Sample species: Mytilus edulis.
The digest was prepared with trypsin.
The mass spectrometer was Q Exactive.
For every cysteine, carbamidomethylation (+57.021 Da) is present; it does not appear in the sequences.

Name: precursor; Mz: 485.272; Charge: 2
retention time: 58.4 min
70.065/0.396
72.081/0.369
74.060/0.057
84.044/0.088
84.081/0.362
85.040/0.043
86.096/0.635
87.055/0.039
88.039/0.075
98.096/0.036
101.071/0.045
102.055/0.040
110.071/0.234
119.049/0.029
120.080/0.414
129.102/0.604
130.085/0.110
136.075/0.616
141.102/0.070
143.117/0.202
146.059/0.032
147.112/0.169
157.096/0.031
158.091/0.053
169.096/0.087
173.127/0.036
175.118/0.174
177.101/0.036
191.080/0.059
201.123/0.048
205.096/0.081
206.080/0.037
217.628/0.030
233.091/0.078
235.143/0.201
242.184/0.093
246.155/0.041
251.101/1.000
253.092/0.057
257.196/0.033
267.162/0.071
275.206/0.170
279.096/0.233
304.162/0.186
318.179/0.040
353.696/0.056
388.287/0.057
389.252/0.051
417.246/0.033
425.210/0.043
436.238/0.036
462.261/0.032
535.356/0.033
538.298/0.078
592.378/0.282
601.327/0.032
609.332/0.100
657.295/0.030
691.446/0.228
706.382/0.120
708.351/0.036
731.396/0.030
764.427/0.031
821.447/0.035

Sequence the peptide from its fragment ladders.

A neutral mass of 968.529 Da follows from the precursor at m/z 485.272 with charge 2+.

Starting from water plus a proton (19.018), the y series reads from the C-terminus:
y1 147.112: +128.094 = K
y2 275.206: +128.094 = K
y3 388.287: +113.081 = L/I
y4 535.356: +147.069 = F
y5 592.378: +57.022 = G
y6 691.446: +99.068 = V
Subtract the last y ion from the whole peptide (MH+): 278.09 = a gap (could be D + Y, or F + M, or M + M(+15.99), in either order)

Combined: {278.09}VGFLKK. These steps give only the mass of each gap. Any L could be I.

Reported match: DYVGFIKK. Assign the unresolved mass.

Gap 278.09 -> DY (278.090)
Whole peptide: calculated 968.533 Da, measured 968.529.

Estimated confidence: very high, 99%
Annotation: y1 at 147.11; y2 at 275.21; y3 at 388.29; y4 at 535.36; y5 at 592.38; y6 at 691.45; b2 at 279.10; y1-H2O at 129.10; y1-NH3 at 130.09; y2-H2O at 257.20; a1 at 88.04; a2 at 251.10; int. VG at 157.10; int. GF-CO at 177.10; int. GF at 205.10; int. IK at 242.18; int. VGF at 304.16; int. GFI at 318.18; int. FIK at 389.25; int. VGFI at 417.25; immonium V at 72.08; immonium K-NH3 at 84.08; immonium L/I at 86.10; immonium F at 120.08; immonium Y at 136.08